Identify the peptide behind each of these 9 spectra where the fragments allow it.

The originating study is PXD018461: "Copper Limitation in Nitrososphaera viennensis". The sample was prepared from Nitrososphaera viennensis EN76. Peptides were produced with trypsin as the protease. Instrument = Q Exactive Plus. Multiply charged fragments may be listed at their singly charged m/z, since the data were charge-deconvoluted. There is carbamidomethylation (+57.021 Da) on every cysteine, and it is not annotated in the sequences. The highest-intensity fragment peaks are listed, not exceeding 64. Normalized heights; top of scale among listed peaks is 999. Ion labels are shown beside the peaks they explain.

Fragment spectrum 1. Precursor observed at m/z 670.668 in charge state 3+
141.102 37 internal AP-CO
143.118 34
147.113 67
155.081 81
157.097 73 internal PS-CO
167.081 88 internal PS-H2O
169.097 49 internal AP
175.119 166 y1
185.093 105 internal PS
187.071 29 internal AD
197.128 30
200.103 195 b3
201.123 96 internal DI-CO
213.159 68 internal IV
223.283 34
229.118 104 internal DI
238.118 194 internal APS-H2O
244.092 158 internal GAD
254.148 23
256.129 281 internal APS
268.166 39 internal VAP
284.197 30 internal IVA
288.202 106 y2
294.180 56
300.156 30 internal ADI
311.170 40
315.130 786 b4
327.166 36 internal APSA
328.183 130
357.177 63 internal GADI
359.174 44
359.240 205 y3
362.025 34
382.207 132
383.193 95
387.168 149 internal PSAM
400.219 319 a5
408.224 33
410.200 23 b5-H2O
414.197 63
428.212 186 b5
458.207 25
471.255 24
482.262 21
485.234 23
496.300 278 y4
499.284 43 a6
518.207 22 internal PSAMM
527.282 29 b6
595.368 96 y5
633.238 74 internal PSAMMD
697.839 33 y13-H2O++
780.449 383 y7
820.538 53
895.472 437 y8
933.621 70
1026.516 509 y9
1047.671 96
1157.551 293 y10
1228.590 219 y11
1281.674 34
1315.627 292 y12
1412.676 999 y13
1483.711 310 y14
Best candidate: AGADIVAPSAMMDGQVHAIR [99%]
Measured neutral mass: 2008.982 Da

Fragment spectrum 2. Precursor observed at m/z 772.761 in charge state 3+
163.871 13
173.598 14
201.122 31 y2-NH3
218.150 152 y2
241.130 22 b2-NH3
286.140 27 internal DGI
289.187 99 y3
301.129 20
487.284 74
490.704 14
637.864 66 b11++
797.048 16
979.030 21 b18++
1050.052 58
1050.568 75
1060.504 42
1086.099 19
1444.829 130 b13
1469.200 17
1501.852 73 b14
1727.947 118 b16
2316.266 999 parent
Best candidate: TRYVISLIRGDGIGPEQTAAAK [90%]
Measured neutral mass: 2315.261 Da

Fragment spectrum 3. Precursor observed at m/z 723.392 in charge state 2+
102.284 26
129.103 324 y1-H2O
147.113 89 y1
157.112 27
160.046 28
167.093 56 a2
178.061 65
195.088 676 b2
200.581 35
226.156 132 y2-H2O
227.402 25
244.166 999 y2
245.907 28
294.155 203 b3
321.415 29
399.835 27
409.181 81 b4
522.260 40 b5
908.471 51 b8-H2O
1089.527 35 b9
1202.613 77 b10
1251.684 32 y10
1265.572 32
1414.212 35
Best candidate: GHVDLEKFYIPK [99%]
Measured neutral mass: 1444.769 Da

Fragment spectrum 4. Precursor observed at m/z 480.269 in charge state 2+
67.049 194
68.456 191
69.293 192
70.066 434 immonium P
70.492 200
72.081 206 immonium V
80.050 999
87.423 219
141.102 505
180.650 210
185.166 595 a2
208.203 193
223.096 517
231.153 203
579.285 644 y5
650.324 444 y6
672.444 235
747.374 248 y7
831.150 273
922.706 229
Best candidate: VIPAYGSPR [90%]
Measured neutral mass: 958.523 Da

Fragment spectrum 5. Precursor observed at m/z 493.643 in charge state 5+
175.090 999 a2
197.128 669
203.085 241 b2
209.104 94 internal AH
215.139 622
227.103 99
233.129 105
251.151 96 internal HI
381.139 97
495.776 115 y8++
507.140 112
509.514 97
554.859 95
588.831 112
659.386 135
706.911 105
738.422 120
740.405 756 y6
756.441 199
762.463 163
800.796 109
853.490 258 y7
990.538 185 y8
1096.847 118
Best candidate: AMELGFAHGDTNMVHIHSDILR [60%]
Measured neutral mass: 2463.179 Da

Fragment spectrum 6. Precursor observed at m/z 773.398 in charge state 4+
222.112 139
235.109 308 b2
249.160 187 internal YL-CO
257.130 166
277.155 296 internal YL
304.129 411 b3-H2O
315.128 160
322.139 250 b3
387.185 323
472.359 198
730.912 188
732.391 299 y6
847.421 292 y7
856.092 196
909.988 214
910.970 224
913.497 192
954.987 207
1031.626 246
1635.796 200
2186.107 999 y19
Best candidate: AYSALTANLPGSAHKEIKDYLDSDLLER [60%]
Measured neutral mass: 3089.563 Da

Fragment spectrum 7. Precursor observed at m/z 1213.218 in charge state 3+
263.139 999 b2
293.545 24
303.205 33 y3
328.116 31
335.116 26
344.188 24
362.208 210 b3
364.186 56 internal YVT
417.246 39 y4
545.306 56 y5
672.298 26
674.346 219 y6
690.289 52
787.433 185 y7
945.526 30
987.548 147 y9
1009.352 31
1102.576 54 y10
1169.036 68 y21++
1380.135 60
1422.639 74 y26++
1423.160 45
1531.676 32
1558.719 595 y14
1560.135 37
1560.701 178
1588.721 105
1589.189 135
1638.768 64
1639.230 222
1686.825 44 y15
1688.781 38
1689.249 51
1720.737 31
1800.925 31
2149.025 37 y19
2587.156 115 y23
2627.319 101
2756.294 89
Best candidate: VYVTGGGCSGLSYGMGFEEKPDEDDSIIEQNGVK [90%]
Measured neutral mass: 3636.632 Da

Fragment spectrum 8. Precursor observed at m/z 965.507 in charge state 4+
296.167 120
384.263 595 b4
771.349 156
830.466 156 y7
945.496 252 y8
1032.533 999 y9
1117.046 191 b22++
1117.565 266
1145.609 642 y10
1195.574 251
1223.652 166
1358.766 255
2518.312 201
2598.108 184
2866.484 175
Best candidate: GVKVESSAEALAEINKMGDTSDVGLVLLSDDIGKEIR [60%]
Measured neutral mass: 3857.999 Da

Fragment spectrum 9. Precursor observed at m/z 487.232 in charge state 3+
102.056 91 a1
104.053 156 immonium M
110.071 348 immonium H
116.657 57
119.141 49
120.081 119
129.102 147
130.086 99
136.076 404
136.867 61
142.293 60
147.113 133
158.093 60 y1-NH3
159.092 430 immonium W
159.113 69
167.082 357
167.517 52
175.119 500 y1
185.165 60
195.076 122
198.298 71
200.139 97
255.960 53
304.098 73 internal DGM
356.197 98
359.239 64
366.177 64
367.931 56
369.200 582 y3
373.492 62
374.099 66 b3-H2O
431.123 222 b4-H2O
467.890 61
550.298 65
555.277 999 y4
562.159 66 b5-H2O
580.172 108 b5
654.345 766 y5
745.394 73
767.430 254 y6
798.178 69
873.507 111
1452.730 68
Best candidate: EM[Oxidation]DGMIIVWGHR [98%]
Measured neutral mass: 1458.674 Da